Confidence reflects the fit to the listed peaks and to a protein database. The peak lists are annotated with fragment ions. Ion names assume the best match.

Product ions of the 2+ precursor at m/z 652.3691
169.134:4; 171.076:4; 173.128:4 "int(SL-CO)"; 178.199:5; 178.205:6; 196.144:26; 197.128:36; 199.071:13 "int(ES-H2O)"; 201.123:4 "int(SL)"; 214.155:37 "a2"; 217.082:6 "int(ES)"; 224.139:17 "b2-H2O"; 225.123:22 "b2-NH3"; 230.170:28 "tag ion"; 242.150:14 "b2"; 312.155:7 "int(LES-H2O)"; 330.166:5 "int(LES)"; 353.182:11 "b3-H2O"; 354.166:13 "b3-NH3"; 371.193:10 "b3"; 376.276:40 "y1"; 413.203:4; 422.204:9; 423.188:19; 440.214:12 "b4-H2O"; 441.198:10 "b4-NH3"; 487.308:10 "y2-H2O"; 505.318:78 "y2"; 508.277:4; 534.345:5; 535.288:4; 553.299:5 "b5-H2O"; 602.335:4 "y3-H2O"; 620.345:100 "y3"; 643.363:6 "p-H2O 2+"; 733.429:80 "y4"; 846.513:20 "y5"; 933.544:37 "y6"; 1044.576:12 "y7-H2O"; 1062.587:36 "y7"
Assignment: QLESLIDEK[+229.1629] [secure, 99%]
Modifications: a TMT 6/10/11-plex tag on K9 | Chemical formula: C54[13C]4H99N12[15N]O20 | Calculated mass: 1302.7234 Da | Precursor mass error: +0.2 ppm | Explained intensity: 83% | Bonds covered: 7 of 8 | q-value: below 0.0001 | Source protein: Tyrosine aminotransferase (Tat, Q8QZR1) | Species: Mus musculus | Measured neutral mass: 1302.724 Da | Order not shown by the fragments: Q1-L2

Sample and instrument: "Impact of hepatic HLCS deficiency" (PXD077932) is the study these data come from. The sample comes from Mus musculus. Sample conditions: run type: fraction series; material: liver; genotype: Hlcs floxed; time: 24 h fasted; tmt mix: eGFP-injected control and iCre-injected Hlcs liver knockout; fraction: 12. Proteolysis was carried out with trypsin. Acquisition details: instrument Orbitrap Fusion Lumos, fragmentation HCD.